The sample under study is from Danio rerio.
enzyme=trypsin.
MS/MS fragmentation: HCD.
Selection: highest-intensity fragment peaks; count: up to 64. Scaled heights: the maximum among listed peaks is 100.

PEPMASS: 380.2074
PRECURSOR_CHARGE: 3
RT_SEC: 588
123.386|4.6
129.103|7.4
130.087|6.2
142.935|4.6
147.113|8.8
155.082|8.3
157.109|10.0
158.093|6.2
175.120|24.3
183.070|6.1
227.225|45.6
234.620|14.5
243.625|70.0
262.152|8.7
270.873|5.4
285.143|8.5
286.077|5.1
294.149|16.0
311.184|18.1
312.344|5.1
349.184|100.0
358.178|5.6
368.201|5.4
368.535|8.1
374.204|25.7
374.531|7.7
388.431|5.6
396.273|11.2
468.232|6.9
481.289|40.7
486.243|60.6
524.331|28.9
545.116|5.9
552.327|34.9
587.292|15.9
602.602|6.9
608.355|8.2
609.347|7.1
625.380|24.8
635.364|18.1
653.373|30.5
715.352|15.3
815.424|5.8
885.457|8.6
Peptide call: RPGIGATHSSR (prob. 0.99)
Mods: none; Elemental formula: C46H79N19O15; Calculated mass: 1137.6003 Da; Mass error: +0.1 ppm; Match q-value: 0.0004; From protein: 40S ribosomal protein S15 (rps15, Q6Q421); Residues: 130-140; Measured neutral mass: 1137.600 Da; Cleavage: one end was not made by the enzyme; Residues whose order the peaks leave open: R1-P2
Assigned peaks: 155.082 (PG internal) | 157.109 (y1-H2O+) | 158.093 (y1-NH3+) | 175.120 (y1+) | 234.620 (y4-H2O++) | 243.625 (y4++) | 262.152 (y2+) | 285.143 (y5-H2O++) | 294.149 (y5++) | 311.184 (b3+) | 349.184 (y3+) | 358.178 (y7++) | 374.204 (precursor-H2O+++) | 374.531 (precursor-NH3+++) | 468.232 (y4-H2O+) | 481.289 (b5+) | 486.243 (y4+) | 524.331 (a6+) | 552.327 (b6+) | 587.292 (y5+) | 625.380 (a7+) | 635.364 (b7-H2O+) | 653.373 (b7+) | 715.352 (y7+) | 885.457 (y9+)